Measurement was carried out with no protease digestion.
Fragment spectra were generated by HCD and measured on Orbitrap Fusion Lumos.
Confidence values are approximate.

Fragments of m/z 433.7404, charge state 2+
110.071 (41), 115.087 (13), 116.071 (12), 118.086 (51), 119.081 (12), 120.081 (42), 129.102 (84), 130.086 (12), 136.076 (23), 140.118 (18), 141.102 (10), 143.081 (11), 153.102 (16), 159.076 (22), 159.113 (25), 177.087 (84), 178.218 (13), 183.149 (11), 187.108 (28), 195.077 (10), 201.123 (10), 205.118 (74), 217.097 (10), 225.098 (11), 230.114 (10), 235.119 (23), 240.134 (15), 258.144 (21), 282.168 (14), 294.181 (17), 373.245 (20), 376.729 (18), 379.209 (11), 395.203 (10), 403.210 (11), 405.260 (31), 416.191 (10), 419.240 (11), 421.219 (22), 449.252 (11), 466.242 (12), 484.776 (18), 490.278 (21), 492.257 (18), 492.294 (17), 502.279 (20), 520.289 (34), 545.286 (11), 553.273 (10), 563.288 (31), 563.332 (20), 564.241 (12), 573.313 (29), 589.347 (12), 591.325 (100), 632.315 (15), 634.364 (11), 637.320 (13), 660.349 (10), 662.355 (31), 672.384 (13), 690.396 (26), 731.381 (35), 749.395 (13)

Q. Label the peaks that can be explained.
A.
mz,ion
591.325,b6+
205.118,y2+
118.086,y1+
110.071,imm. H
731.381,b8-H2O+
520.289,b5+
573.313,b6-H2O+
187.108,y2-H2O+
421.219,b4+
258.144,y3-H2O+
502.279,b5-H2O+
563.332,a6+
492.257,int(PHSVA)
492.294,a5+
749.395,b8+
403.210,b4-H2O+
395.203,int(HSVA)
230.114,int(AAS)

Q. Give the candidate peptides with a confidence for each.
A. VPHSVAASV [99%]